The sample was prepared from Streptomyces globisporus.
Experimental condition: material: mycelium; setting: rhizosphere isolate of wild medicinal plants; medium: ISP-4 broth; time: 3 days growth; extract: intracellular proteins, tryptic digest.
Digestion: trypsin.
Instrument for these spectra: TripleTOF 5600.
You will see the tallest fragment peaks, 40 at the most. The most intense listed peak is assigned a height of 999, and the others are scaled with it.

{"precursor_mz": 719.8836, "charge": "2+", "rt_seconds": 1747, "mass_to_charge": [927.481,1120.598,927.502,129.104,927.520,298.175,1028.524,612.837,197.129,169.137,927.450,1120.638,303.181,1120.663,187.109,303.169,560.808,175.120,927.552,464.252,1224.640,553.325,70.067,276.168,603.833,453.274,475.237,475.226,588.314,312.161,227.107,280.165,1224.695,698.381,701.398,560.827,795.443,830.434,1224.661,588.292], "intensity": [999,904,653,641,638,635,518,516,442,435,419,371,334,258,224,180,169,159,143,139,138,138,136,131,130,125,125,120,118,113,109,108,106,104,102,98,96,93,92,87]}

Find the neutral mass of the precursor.
Evaluating 2 × (m/z − 1.00728) gives 1437.753 Da.

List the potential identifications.
DVPVTPELLGN(deam)GAR (0.98)

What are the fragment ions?
y(9) 927.481; y(10) 1028.524; y(12)++ 612.837; y(3) 303.181; a(2) 187.109; y(1) 175.120; y(9)++ 464.252; imm(P) 70.067; y(12)-H2O++ 603.833; internal PELL 453.274; y(5) 475.226; y(6) 588.314; b(3) 312.161; y(7) 701.398; y(8) 830.434; y(12) 1224.661

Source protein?
Glutamate synthase [NADPH] large chain (EC) (SGL43_01120, A0ABM9GRP8), residues 131 to 144.

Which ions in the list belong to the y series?
y1, y3, y5, y6, y7, y8, y9, y10 and y12.

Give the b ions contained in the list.
b3.